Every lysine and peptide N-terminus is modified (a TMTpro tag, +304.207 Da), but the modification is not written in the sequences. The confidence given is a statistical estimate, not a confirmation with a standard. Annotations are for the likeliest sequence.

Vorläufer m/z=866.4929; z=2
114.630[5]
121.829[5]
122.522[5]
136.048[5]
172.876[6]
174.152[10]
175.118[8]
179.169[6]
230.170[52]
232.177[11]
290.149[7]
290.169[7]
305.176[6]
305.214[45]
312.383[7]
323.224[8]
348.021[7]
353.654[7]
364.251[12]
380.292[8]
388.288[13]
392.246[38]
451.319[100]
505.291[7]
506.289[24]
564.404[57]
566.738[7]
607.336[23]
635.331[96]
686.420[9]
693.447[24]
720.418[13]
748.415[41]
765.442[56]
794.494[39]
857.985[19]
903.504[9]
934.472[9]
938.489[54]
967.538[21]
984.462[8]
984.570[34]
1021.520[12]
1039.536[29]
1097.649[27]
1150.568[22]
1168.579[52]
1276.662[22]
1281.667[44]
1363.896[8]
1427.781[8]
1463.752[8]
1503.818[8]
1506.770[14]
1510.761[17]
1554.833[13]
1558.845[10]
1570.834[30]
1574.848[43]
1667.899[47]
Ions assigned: cleaved tag 305.214, a1 364.251, b1 392.246, y1 451.319, b2 506.289, y2 564.404, a3 607.336, b3 635.331, y3 693.447, a4 720.418, b4 748.415, y4 794.494, prec-NH3 2+ 857.985, b5 938.489, y5-NH3 967.538, y5 984.570, b6-H2O 1021.520, b6 1039.536, y6 1097.649, b7-H2O 1150.568, b7 1168.579, b8 1281.667
Matches:
1. SNELW(kyn)TEIK | 0.90
Mods: oxidation to kynurenine on W5
Calculated mass: 1730.9700 Da
Backbone bonds with an ion: 8 of 8
Source protein: Exportin-2 (Cse1l, Q9ERK4)
Location: 166-174
Residues whose order the peaks leave open: none

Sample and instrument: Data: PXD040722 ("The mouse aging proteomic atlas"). Origin (species): Mus musculus. The sample: strain: C57BL/6J; genotype: wild type; mixed in run: ages 6, 15, 24 and 30 months. Digestion protease: trypsin. Spectra were acquired on Orbitrap Fusion Lumos.